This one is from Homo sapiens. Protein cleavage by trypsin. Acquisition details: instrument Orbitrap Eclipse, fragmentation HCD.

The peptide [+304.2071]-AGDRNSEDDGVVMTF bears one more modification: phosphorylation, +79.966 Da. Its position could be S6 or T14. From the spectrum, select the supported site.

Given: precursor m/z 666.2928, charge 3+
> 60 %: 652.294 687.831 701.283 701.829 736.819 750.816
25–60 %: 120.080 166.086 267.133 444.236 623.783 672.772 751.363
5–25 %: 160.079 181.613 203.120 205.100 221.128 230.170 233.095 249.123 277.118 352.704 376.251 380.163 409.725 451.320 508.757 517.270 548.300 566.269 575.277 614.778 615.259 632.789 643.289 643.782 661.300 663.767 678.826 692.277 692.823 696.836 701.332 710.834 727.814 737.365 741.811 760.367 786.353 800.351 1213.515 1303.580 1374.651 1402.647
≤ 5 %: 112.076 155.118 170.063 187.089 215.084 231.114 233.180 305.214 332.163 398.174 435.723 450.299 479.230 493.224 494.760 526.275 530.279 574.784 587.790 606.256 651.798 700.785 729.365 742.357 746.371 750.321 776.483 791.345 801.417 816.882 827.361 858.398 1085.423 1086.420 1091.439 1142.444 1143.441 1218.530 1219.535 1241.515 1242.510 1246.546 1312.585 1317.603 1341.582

The modification must be on S6, not on T14, to fit y_2 at 267.133, b_10(2+) at 701.283 and b_11(2+) at 750.816. The answer is S6, corresponding to [+304.2071]-AGDRNS[+79.9663]EDDGVVMTF.

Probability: 99%
Peaks accounted for:
mz,ion
120.080,imm. F
166.086,y_1
203.120,int(VM-28)
205.100,int(MT-28)
215.084,int(MT-18)
231.114,int(VM)
233.095,int(MT)
249.123,y_2-18
267.133,y_2
305.214,tag ion
332.163,int(VMT)
352.704,b_4(2+)
376.251,b_1
380.163,y_3-18
398.174,y_3
409.725,b_5(2+)
444.236,b_6-98(2+)
479.230,y_4-18
493.224,b_6(2+)
508.757,b_7-98(2+)
548.300,b_3
566.269,b_8-98(2+)
606.256,b_8-18(2+)
615.259,b_8(2+)
623.783,b_9-98(2+)
652.294,b_10-98(2+)
663.767,b_9-18(2+)
672.772,b_9(2+)
692.277,b_10-18(2+)
701.283,b_10(2+)
701.829,b_11-98(2+)
741.811,b_11-18(2+)
750.816,b_11(2+)
751.363,b_12-98(2+)
791.345,b_12-18(2+)
800.351,b_12(2+)
801.417,b_5-17
816.882,b_13-98(2+)
1303.580,b_10-98
1402.647,b_11-98